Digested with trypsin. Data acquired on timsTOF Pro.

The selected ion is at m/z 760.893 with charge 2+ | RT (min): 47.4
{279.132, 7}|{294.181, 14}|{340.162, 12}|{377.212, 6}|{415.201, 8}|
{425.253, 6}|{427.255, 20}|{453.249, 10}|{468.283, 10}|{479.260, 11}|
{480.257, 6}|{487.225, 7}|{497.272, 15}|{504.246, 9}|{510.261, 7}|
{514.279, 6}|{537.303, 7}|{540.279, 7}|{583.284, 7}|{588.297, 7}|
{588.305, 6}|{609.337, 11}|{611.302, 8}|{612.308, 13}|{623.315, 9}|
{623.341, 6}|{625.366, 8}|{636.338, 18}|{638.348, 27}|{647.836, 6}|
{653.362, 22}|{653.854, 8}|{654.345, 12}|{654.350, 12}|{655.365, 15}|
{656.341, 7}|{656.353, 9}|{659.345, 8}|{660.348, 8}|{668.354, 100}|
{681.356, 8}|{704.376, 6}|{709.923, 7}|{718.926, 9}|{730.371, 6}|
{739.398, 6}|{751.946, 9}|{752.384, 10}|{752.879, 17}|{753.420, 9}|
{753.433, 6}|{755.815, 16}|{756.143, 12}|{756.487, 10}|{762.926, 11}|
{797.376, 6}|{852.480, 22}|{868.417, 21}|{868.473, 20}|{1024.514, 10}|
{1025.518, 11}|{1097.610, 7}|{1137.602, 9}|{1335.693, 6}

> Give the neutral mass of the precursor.
1519.771 Da. Working: subtract the proton mass 1.00728 from the m/z, then multiply by 2.

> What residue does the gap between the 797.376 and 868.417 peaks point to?
The interval measures 71.041 and matches alanine (A), residue mass 71.037.

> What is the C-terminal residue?
K, that is, lysine.

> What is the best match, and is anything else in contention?
GQPTIGVAWTTDFK
Posterior probability: 99%

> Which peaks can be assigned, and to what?
668.354  y12++
653.362  b7
868.417  y7
636.338  b7-NH3
497.272  b5
294.181  y2
1025.518  y9 iso1
479.260  b5-H2O
468.283  int(PTIGV)
752.384  precursor-NH3++
1024.514  y9
504.246  y9-NH3++
1137.602  y10
625.366  a7
611.302  y5
659.345  y12-H2O++
510.261  y4
1335.693  y12
797.376  y6

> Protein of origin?
Glycosidase (DWW04_06740, A0A412ZH55), residues 129 to 142 (other genes whose proteins hold it: 1).

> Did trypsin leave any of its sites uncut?
No missed cleavages.

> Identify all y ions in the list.
y2, y4, y5, y6, y7, y9, y10 and y12.